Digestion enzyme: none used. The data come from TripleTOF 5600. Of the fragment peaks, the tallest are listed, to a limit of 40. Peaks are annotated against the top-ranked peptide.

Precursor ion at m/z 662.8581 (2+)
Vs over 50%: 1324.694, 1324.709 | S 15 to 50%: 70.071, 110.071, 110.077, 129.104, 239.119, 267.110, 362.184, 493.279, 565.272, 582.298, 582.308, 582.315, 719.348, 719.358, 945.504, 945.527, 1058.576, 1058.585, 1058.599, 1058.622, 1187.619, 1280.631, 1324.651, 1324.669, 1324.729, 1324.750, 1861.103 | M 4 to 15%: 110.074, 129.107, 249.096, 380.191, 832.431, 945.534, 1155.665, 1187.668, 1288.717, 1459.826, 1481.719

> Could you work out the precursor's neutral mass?
The calculation (m/z − 1.00728) × 2 returns 1323.702 Da.

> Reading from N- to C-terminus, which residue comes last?
F (phenylalanine).

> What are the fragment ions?
582.308 → y_4
719.358 → y_5
832.431 → y_6
945.534 → y_7
1058.622 → y_8
1187.668 → y_9
267.110 → b_2
380.191 → b_3
493.279 → b_4
565.272 → y_4-NH3
249.096 → b_2-H2O
362.184 → b_3-H2O
1324.729 → precursor
110.071 → immonium H

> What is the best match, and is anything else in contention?
- HEILLHPRYF: 99%

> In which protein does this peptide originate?
DNA-directed RNA polymerase II subunit RPB7 (POLR2G, P62487), residues 9 to 18.

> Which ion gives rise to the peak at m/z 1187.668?
The ion y_9 accounts for m/z 1187.668: the last 9 residues (EILLHPRYF), charge 1+.

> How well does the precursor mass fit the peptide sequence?
That is an error of -5.4 ppm, since the calculated m/z is 662.8617.